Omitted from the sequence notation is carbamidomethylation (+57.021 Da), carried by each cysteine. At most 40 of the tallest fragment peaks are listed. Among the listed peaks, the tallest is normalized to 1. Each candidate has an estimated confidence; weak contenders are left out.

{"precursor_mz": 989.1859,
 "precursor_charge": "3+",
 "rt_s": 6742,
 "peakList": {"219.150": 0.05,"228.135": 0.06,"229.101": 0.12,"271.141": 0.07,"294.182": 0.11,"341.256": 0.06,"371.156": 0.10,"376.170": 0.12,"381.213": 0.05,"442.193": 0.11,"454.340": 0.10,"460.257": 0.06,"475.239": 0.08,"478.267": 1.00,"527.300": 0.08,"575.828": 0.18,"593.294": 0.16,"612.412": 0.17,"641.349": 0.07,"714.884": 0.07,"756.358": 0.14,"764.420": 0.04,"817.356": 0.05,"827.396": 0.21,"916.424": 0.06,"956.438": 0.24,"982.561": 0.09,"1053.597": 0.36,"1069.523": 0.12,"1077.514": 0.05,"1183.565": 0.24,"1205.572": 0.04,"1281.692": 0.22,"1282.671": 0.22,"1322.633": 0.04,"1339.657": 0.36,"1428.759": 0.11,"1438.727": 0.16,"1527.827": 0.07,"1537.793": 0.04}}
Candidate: KVIISAPSADAPMFVVGVNLEAYDPSFK, secure, 99%
Modified residues: none
Molecular formula: C137H213N31O40S
Error: +1.7 ppm
Explained intensity: 92%
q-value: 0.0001
Measured neutral mass: 2964.536 Da
Peak annotations:
  228.135 internal-NL
  229.101 internal-PM
  271.141 internal-GVN
  294.182 y2
  341.256 b3
  371.156 internal-PSAD
  376.170 internal-PMF
  381.213 y3
  442.193 internal-PSADA
  454.340 b4
  460.257 y4-H2O
  475.239 internal-PMFV
  478.267 y4
  527.300 b11++
  575.828 b12++
  593.294 y5
  612.412 b6
  641.349 b13++
  714.884 b14++
  756.358 y6
  764.420 b15++
  827.396 y7
  956.438 y8
  982.561 b10
  1053.597 b11
  1069.523 y9
  1183.565 y10
  1281.692 b13
  1322.633 y12-NH3
  1339.657 y12
  1428.759 b14
  1438.727 y13
  1527.827 b15
  1537.793 y14

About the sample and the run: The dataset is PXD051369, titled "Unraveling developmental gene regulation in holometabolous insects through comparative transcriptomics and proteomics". In terms of species, the sample is from Bombyx mori. The sample: material: whole animal; time: egg, freshly laid (white); stage: egg. Proteins were subjected to digestion with trypsin. Mass spectrometer Orbitrap Exploris 480, fragmentation HCD.